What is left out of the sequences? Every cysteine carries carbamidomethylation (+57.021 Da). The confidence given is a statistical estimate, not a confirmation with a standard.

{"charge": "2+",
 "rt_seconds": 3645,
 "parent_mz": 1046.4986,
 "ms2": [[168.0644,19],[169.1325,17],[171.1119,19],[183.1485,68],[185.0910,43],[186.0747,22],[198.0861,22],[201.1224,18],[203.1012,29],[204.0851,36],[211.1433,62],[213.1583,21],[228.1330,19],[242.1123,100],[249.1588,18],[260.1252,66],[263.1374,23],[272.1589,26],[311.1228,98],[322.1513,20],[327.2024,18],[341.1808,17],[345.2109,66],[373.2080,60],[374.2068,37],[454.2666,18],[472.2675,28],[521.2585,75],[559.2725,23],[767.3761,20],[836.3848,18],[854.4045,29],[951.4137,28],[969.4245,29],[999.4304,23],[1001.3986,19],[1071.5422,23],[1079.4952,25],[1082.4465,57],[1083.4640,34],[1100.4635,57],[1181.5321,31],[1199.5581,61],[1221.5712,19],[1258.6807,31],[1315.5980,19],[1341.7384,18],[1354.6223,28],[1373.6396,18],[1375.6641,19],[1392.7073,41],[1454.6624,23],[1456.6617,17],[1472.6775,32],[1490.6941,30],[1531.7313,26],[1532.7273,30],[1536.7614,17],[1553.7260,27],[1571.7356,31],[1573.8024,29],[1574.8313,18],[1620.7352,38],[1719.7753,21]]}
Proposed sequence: TTGIVMDSGDGVTHTVPIYE (prob. 90%)
Elemental formula: C90H142N22O33S
Calculated monoisotopic mass: 2090.9830 Da
Precursor error: -0.2 ppm
Cleavages seen: 7 of 19
Precursor neutral mass: 2090.983 Da
Termini: one end was not made by the enzyme
Peak identities: 185.0910 -> b2-H2O; 203.1012 -> b2; 242.1123 -> b3-H2O; 260.1252 -> b3; 272.1589 -> TGI internal; 311.1228 -> y2; 345.2109 -> a4; 373.2080 -> b4; 374.2068 -> PIY internal; 454.2666 -> b5-H2O; 472.2675 -> b5; 521.2585 -> y4; 1454.6624 -> b15-H2O; 1472.6775 -> b15; 1553.7260 -> b16-H2O; 1571.7356 -> b16; 1620.7352 -> y15; 1719.7753 -> y16

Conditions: The sample originates from Homo sapiens. Salivary proteins methanol/chloroform precipitated, FASP trypsin digestion, C18 desalting; nanoLC C18 (60 min 6-40% acetonitrile gradient) on Q Exactive Orbitrap, top-10 data-dependent acquisition, positive mode. Digested with trypsin. Instrument and fragmentation method: Q Exactive, HCD.